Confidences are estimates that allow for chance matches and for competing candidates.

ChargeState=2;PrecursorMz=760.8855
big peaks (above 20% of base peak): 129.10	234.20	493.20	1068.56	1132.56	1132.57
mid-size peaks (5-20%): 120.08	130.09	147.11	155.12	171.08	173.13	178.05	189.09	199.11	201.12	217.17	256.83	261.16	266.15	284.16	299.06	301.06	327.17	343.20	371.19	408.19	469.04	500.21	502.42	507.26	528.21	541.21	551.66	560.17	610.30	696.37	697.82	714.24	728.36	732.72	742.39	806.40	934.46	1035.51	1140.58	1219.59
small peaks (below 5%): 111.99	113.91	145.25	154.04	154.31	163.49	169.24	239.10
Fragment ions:
1132.57 y9
129.10 y1-H2O
507.26 y4
201.12 b2
408.19 y3
371.19 b4-H2O
610.30 y10^2
934.46 y7
1035.51 y8
806.40 y6
173.13 a2
1219.59 y10
327.17 int. PTQ
147.11 y1
284.16 b3-H2O
130.09 y1-NH3
261.16 y2
Suggested sequence: ISTSPTQE[Carbamidomethyl]IVM[Oxidation]NK
How sure: 75%
Measured neutral mass: 1519.756 Da

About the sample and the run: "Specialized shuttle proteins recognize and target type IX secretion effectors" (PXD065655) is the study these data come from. The sample originates from Flavobacterium johnsoniae. Experimental condition: strain: CJ1827 (streptomycin-resistant derivative of ATCC 17061); material: cell lysate; medium: Casitone Yeast Extract (CYE); extract: anti-GFP co-immunoprecipitation after DSSO cross-linking. The digesting enzyme was trypsin. Tandem mass spectra were obtained on Q Exactive Plus. Processing: isotope clusters collapsed and converted to charge 1; other peaks left as measured.